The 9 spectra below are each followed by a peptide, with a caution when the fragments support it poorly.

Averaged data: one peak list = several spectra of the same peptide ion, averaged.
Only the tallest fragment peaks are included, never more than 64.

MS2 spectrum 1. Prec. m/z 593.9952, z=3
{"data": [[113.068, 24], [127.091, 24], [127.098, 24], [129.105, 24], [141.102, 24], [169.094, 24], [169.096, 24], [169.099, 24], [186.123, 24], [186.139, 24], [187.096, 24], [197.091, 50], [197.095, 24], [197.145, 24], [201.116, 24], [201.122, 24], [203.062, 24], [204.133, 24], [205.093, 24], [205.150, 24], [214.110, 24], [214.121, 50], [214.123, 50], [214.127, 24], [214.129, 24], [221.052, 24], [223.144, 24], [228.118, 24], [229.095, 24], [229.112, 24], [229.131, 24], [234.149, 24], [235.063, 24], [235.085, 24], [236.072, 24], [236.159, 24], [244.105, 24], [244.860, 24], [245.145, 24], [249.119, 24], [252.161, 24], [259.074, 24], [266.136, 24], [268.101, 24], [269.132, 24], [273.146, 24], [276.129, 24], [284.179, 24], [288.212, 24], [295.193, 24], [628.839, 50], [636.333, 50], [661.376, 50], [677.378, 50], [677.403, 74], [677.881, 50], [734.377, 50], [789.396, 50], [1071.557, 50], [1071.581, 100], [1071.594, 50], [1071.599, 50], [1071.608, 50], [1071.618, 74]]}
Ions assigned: {"y2": 204.133, "y7": 661.376, "y13": 1071.581, "y15²⁺": 628.839, "y16²⁺": 677.378, "y17²⁺": 734.377, "b2": 214.121, "b2-NH3": 197.091, "b8-NH3": 789.396, "a2": 186.123, "y16²⁺ 13C": 677.881}
Proposed sequence: VNVNPGKPAGGAGTTVGVGK (good)
Chemical formula: C76H130N24O25 | Order not shown by the fragments: V1-N2, G6-K7, P8-G13, T14-V18, G19-K20

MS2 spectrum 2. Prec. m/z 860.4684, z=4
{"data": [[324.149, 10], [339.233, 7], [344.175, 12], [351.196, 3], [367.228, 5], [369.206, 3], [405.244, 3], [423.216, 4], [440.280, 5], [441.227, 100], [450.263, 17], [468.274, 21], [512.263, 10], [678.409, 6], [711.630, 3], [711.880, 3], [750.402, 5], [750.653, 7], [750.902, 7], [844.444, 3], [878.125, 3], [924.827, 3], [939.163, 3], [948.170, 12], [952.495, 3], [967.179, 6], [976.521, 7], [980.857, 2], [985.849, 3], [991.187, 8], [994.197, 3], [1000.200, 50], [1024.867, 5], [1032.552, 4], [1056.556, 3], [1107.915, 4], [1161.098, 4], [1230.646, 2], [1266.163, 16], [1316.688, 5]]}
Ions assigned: {"y3": 344.175, "y4": 441.227, "y5": 512.263, "y27³⁺": 991.187, "y28³⁺": 1024.867, "b4": 367.228, "b5": 468.274, "b7": 678.409, "b27³⁺": 976.521, "b28³⁺": 1000.200, "b29³⁺": 1032.552, "b31³⁺": 1107.915, "y4-H2O": 423.216, "y23-H2O²⁺": 1266.163, "b5-H2O": 450.263, "a4": 339.233, "a5": 440.280, "internal-PPE": 324.149, "internal-GPIT": 369.206}
Proposed sequence: VGPITPLPDLVTIHTPKDEDEPRPPVLAPPEV (tentative)

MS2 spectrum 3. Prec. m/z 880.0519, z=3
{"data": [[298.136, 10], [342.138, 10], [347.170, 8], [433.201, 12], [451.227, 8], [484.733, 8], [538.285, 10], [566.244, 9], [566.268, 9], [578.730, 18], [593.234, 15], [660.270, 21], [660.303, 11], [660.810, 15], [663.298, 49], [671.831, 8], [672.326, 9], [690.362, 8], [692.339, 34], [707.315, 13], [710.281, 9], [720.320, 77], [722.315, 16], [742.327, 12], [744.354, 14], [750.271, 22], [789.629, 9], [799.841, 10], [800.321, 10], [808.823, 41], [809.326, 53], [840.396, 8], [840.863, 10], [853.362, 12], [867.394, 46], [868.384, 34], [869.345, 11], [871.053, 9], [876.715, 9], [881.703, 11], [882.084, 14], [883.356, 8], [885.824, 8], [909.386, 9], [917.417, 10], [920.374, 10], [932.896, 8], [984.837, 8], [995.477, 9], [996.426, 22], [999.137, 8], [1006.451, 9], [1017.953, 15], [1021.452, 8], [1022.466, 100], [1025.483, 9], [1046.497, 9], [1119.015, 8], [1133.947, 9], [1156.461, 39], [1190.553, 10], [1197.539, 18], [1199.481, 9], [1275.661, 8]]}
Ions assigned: {"y3": 451.227, "y4": 566.268, "y5": 663.298, "y6": 720.320, "y7": 867.394, "y8": 996.426, "y9": 1156.461, "y9²⁺": 578.730, "y10²⁺": 660.270, "y13²⁺": 808.823, "y20³⁺": 809.326, "b6": 692.339, "b8": 909.386, "b9": 1022.466, "b11": 1190.553, "y3-H2O": 433.201, "y13-H2O²⁺": 799.841, "y13-NH3²⁺": 800.321, "internal-PAE": 298.136, "internal-PAEYC(+57.02)E": 750.271, "y7 13C": 868.384}
Proposed sequence: VLYC(+57.02)GVC(+57.02)GLPAEYC(+57.02)EFGPDFER (firm)
Chemical formula: C117H168N28O36S3 | Order not shown by the fragments: V1-L2, Y3-V6, C7-G8, P10-A11, F20-R22

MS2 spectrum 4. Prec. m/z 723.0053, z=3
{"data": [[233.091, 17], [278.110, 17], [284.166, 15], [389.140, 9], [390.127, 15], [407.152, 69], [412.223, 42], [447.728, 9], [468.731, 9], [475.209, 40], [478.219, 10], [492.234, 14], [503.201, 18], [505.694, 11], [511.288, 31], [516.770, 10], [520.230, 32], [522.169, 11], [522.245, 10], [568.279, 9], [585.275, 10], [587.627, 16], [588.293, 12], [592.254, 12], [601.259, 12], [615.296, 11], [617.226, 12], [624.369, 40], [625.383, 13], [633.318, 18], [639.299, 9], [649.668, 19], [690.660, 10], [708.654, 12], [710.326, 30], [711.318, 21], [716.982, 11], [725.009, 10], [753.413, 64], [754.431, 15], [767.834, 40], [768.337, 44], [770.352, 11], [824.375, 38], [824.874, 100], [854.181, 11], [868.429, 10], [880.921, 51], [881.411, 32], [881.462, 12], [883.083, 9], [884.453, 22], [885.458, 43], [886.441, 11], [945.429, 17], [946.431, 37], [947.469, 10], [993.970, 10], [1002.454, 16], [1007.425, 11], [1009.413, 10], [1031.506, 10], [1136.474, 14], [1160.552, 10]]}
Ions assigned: {"y2": 284.166, "y4": 412.223, "y5": 511.288, "y6": 624.369, "y7": 753.413, "y8": 884.453, "y9": 1031.506, "y10": 1160.552, "y13²⁺": 710.326, "y14²⁺": 767.834, "y15²⁺": 824.375, "y16²⁺": 880.921, "y17²⁺": 945.429, "y18²⁺": 1002.454, "b2": 278.110, "b3": 407.152, "b4": 520.230, "b5": 633.318, "b9": 1007.425, "b10": 1136.474, "y18-NH3²⁺": 993.970, "b3-H2O": 389.140, "b3-NH3": 390.127, "b4-NH3": 503.201, "b5-H2O": 615.296, "a4": 492.234, "p-H2O³⁺": 716.982, "y6 13C": 625.383, "y14²⁺ 13C": 768.337, "y16²⁺ 13C": 881.411}
Proposed sequence: YNEILDSGDEFMELVGAHK (firm)
Chemical formula: C95H143N23O33S | Order not shown by the fragments: S7-D9, G16-A17, H18-K19

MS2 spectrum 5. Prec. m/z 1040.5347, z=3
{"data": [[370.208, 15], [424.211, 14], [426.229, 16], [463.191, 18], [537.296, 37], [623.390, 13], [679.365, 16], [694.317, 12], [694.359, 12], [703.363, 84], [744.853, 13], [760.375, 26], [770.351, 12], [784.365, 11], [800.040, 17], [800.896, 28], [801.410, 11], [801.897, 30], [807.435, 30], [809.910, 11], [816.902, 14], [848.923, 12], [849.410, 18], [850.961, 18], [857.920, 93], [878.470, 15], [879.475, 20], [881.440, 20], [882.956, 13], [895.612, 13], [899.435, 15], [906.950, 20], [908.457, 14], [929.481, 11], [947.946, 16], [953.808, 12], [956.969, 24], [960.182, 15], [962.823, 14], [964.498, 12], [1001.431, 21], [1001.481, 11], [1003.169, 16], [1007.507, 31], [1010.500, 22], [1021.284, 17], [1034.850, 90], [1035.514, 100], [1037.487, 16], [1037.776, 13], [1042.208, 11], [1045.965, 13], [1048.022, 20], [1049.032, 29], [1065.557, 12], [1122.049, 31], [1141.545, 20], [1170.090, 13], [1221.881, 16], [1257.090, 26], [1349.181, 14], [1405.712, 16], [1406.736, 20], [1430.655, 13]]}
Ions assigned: {"y3": 424.211, "y4": 537.296, "y6": 679.365, "y7": 807.435, "y8": 878.470, "y9": 1007.507, "y13": 1405.712, "y13²⁺": 703.363, "y14²⁺": 760.375, "y15²⁺": 816.902, "y16²⁺": 881.440, "b14²⁺": 800.896, "b15²⁺": 857.920, "b17²⁺": 956.969, "y13-H2O²⁺": 694.359, "y17-NH3²⁺": 929.481, "y18-H2O²⁺": 964.498, "b15-H2O²⁺": 848.923, "b15-NH3²⁺": 849.410, "b17-H2O²⁺": 947.946, "b19-H2O²⁺": 1048.022, "p-NH3³⁺": 1034.850, "internal-LNPT": 426.229, "b14²⁺ 13C": 801.410, "y13 13C": 1406.736}
Proposed sequence: VKDALEQFENALELNPTSIEAQAALYNK (good)
Chemical formula: C138H219N35O47 | Order not shown by the fragments: V1-L12, P16-T17, S18-I19, Y26-K28

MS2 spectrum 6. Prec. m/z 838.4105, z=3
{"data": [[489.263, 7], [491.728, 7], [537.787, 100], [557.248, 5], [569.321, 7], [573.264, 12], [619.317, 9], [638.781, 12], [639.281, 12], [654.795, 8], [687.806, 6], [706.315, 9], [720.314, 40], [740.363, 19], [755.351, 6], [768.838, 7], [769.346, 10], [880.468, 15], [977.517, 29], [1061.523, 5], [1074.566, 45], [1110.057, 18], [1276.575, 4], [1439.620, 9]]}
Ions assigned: {"y5": 569.321, "y8": 880.468, "y9": 977.517, "y9²⁺": 489.263, "y10": 1074.566, "y10²⁺": 537.787, "y11²⁺": 619.317, "y18²⁺": 1061.523, "y19³⁺": 740.363, "b9²⁺": 557.248, "b10²⁺": 638.781, "b11": 1439.620, "b11²⁺": 720.314, "b12²⁺": 768.838, "b10²⁺ 13C": 639.281, "b12²⁺ 13C": 769.346}
Proposed sequence: YMPPRPQENYYPPPDVPPVEK (good)
Chemical formula: C117H169N27O33S | Order not shown by the fragments: Y1-M2, P4-N9, P14-V16, P17-K21

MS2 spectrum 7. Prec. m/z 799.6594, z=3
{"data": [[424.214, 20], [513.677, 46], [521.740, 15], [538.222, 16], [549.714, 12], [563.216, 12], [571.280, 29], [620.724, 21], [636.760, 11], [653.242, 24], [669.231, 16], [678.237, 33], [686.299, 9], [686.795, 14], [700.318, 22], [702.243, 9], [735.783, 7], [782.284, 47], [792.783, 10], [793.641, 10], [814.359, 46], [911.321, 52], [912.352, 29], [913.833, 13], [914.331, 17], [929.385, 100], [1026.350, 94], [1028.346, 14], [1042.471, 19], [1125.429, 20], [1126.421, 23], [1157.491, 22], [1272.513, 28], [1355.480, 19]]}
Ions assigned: {"y3": 424.214, "y4": 571.280, "y5": 700.318, "y6": 814.359, "y7": 929.385, "y8": 1042.471, "y8²⁺": 521.740, "y9": 1157.491, "y10": 1272.513, "y10²⁺": 636.760, "y11²⁺": 686.299, "b5": 538.222, "b6": 653.242, "b7": 782.284, "b8": 911.321, "b9": 1026.350, "b9²⁺": 513.677, "b10": 1125.429, "b10²⁺": 563.216, "b11²⁺": 620.724, "b12": 1355.480, "b12²⁺": 678.237, "b16²⁺": 913.833, "y7-NH3": 912.352, "b12-H2O²⁺": 669.231, "p-H2O³⁺": 793.641, "y11²⁺ 13C": 686.795, "b16²⁺ 13C": 914.331, "b10 13C": 1126.421}
Proposed sequence: VHGDEDEEDVDDLDNEFNYK (firm)
Chemical formula: C100H141N25O44 | Order not shown by the fragments: V1-E5, N18-K20

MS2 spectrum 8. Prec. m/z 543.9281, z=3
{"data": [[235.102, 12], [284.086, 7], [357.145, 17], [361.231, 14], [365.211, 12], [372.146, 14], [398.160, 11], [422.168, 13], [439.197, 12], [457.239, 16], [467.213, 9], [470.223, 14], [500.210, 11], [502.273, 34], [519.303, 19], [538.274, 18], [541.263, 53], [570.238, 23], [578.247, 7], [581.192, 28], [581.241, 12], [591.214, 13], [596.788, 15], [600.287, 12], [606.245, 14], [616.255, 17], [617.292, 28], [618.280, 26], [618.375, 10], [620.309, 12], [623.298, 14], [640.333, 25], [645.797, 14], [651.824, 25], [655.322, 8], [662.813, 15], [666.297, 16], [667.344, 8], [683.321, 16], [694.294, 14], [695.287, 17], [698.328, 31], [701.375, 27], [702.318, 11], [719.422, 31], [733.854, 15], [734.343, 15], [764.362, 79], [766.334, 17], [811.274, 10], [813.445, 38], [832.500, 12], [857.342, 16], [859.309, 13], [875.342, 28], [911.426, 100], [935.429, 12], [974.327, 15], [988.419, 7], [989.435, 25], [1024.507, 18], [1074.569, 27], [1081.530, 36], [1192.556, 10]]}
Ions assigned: {"y3": 365.211, "y4": 502.273, "y5": 617.292, "y6": 764.362, "y7": 911.426, "y8": 1024.507, "y9": 1081.530, "y9²⁺": 541.263, "y11²⁺": 662.813, "y12²⁺": 698.328, "y13²⁺": 733.854, "b2": 235.102, "b6": 606.245, "y10-NH3": 1192.556, "y10-NH3²⁺": 596.788, "b7-NH3": 702.318, "a6": 578.247, "internal-ADQG": 372.146}
Proposed sequence: YAADQGLFFDHFAK (firm)
Chemical formula: C78H104N18O21 | Order not shown by the fragments: D4-Q5, F12-K14

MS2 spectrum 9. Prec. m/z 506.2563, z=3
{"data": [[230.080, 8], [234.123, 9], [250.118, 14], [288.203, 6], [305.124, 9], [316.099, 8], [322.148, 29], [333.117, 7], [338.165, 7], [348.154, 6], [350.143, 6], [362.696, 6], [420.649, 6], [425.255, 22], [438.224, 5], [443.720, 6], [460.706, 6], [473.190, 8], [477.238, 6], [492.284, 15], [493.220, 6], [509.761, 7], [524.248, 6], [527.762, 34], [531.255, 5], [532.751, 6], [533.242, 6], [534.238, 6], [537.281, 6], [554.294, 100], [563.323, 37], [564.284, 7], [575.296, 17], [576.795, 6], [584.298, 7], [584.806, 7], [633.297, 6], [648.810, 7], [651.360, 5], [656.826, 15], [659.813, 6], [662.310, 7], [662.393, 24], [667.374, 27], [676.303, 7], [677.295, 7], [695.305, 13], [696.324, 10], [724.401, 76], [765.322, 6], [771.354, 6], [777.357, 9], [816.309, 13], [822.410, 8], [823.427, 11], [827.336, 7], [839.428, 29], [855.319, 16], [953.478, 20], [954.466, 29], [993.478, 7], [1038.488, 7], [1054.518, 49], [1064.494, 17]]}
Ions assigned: {"y2": 288.203, "y3": 425.255, "y4": 554.294, "y5": 667.374, "y6": 724.401, "y6²⁺": 362.696, "y7": 839.428, "y8": 953.478, "y8²⁺": 477.238, "y9": 1054.518, "y9²⁺": 527.762, "y10²⁺": 584.298, "b2": 350.143, "b4": 564.284, "y4-NH3": 537.281, "y7-NH3": 822.410, "y10-H2O²⁺": 575.296, "y11-H2O²⁺": 656.826, "a2": 322.148, "y10²⁺ 13C": 584.806}
Proposed sequence: WYLTNDGIEHLR (firm)
Chemical formula: C69H101N19O20 | Order not shown by the fragments: W1-Y2, L11-R12

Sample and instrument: Biological source: Zea mays. Tandem mass spectra were obtained by CID.